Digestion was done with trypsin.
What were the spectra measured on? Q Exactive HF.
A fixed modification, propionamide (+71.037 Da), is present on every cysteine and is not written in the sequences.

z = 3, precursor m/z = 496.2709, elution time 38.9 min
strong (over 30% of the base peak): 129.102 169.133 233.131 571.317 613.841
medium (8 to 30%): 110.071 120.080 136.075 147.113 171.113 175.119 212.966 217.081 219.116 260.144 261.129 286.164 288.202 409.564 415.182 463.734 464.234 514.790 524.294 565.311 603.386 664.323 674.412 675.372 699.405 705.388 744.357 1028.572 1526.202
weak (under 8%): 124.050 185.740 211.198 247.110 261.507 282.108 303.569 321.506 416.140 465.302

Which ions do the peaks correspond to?
175.12 → y1
288.20 → y2
571.32 → y5
286.16 → y5^2
699.41 → y6
1028.57 → y9
514.79 → y9^2
565.31 → y10^2
613.84 → y11^2
409.56 → y11^3
261.13 → b2
233.13 → a2
217.08 → internal SE
415.18 → internal PTSE

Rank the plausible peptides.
{"M(ox)IPTSELKPGELR": "99%"}